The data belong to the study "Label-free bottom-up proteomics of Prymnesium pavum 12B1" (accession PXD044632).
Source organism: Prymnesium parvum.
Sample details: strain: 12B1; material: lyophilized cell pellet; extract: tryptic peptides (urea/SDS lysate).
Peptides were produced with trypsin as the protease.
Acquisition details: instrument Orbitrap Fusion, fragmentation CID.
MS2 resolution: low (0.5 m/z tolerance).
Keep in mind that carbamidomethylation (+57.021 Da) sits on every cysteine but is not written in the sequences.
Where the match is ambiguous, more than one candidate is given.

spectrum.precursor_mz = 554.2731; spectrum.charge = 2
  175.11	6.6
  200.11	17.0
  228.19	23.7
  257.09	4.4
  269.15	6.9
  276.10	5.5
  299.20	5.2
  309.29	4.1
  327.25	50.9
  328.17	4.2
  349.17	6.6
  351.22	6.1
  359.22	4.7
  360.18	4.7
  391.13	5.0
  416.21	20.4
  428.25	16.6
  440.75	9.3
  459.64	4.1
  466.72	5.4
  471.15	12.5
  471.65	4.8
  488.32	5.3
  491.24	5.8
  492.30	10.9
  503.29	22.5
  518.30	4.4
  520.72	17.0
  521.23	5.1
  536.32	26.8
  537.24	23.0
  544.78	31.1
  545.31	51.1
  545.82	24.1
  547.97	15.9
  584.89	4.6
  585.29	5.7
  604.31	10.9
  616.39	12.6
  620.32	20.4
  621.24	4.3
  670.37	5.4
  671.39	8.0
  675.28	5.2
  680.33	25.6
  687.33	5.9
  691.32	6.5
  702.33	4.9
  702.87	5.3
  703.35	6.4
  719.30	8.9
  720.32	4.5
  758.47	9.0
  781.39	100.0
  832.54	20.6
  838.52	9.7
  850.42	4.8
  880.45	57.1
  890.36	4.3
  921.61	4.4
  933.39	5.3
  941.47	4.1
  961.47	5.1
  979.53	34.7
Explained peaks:
y1: 175.11
a2: 200.11
b2: 228.19
y2: 276.10
a3: 299.20
b3-H2O: 309.29
b3: 327.25
b4: 428.25
y8(2+): 440.75
prec-H2O(2+): 545.31
y6: 680.33
b7: 703.35
y7: 781.39
b8: 832.54
y8: 880.45
b9: 933.39
Peptide: NLVTGAM[Oxidation]ETR (high)
Elemental formula: C44H78N14O17S
Mass error: -6.6 ppm
Bonds covered: 6 of 9
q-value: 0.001
Source protein: Peptidyl-prolyl cis-trans isomerase (AB1Y20_010968, A0AB34ILJ8)
Residues: 81-90
Organism: Prymnesium parvum
Observed mass: 1106.532 Da
Residues whose order the peaks leave open: N1-L2, G5-M7